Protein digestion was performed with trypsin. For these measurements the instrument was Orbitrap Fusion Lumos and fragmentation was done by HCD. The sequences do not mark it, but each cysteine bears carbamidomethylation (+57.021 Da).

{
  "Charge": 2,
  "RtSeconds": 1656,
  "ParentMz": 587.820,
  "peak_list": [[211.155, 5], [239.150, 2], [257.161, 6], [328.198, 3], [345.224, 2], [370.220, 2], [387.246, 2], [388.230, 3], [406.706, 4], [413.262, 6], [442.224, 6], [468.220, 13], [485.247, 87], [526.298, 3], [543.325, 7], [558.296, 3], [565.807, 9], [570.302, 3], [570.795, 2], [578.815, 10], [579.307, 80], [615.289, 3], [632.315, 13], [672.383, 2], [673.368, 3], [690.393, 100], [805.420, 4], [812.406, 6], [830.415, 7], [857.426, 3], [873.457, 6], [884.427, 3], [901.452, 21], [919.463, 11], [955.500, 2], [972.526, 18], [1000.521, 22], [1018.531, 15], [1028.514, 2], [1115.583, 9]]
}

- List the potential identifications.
  * RVNDFPTAVR (very high)

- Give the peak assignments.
  239.150 is b2-NH3, 257.161 is y2-NH3, 328.198 is y3-NH3, 345.224 is y3, 370.220 is b3, 406.706 is b7-H2O²⁺, 442.224 is b8-H2O²⁺, 468.220 is b4-NH3, 485.247 is b4, 526.298 is y5-NH3, 543.325 is y5, 578.815 is parent-H2O²⁺, 579.307 is parent-NH3²⁺, 615.289 is b5-NH3, 632.315 is b5, 672.383 is y6-H2O, 673.368 is y6-NH3, 690.393 is y6, 805.420 is y7, 812.406 is b7-H2O, 830.415 is b7, 873.457 is a8, 884.427 is b8-NH3, 901.452 is b8, 919.463 is y8, 972.526 is a9, 1000.521 is b9, 1018.531 is y9

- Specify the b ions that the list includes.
  b3, b4, b5, b7, b8 and b9.

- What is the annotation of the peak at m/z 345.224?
  You are looking at y3 at m/z 345.224, which corresponds to the last 3 residues (AVR), charge 1+.